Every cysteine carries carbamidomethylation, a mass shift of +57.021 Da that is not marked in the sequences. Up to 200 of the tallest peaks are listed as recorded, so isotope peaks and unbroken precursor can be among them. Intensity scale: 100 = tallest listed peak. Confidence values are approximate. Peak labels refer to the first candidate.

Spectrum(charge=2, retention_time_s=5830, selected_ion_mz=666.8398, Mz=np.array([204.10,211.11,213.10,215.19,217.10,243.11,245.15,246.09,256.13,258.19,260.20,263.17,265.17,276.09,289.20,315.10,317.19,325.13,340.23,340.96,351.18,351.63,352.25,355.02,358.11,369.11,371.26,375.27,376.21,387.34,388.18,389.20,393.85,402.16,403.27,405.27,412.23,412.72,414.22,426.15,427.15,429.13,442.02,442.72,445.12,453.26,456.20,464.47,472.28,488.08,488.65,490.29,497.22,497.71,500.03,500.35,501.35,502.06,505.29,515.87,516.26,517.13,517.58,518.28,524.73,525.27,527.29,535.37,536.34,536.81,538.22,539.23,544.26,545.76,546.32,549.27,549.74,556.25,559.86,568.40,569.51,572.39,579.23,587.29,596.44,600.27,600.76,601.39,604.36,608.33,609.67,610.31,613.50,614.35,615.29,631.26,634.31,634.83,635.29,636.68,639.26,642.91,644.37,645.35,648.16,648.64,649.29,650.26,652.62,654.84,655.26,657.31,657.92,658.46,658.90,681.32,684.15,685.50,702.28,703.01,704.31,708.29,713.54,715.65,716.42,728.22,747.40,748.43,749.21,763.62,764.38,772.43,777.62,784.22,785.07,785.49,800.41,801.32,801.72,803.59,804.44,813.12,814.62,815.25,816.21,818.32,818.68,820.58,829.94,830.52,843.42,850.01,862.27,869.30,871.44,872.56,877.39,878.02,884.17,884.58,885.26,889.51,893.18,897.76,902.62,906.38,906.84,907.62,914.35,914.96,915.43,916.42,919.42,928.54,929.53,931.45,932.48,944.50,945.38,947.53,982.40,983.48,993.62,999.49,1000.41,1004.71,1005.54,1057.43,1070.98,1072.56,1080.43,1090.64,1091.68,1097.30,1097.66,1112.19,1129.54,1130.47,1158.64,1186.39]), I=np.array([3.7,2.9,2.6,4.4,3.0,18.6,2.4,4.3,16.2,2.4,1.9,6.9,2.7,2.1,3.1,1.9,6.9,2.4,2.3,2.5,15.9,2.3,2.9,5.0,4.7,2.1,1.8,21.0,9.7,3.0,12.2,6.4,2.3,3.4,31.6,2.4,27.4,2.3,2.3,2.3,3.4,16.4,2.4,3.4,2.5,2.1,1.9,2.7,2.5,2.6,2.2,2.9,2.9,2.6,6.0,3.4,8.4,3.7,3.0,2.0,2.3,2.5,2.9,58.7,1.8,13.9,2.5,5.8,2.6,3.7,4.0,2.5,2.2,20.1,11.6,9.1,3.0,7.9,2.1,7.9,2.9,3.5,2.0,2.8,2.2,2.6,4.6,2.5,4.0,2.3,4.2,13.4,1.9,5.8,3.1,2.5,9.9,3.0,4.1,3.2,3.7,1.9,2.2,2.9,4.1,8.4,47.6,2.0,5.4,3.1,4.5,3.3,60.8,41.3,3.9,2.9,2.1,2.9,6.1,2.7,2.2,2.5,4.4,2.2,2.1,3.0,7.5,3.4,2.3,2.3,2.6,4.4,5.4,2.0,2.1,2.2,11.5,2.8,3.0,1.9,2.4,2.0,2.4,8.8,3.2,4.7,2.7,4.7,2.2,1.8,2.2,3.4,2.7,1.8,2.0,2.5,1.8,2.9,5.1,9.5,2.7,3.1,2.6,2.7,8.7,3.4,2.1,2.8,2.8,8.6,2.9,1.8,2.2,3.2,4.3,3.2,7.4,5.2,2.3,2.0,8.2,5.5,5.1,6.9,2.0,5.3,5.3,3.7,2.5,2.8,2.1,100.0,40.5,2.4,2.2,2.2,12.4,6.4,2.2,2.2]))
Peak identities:
204.10,y2 +GK
351.18,y3 +F
535.37,y5 +AL
1090.64,y10
545.76,y10^2+
610.31,y11^2+ +Q
243.11,b3 +GGQ
340.23,b4 +P
427.15,b5 +S
556.25,b6 +E
982.40,b10
1129.54,b11 +F
518.28,y5-NH3
657.92,precursor-H2O^2+
536.34,y5 isotope
983.48,b10 isotope
1091.68,y10 isotope
1130.47,b11 isotope
Peptide: GGQPSELEALFGK
Est. probability: 0.99
Molecular formula: C59H93N15O20; Intensity explained: 32%; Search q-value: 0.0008; From protein: Apple domain-containing protein (AB1Y20_005108, A0AB34J5B5); Residues: 253-265

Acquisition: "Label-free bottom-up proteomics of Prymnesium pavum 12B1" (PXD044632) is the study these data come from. Sample organism: Prymnesium parvum. The sample: strain: 12B1; material: lyophilized cell pellet; extract: tryptic peptides (urea/SDS lysate). The proteins had been digested by trypsin. Setup: Orbitrap Fusion, CID. The fragment scans are low resolution (about ±0.5 m/z).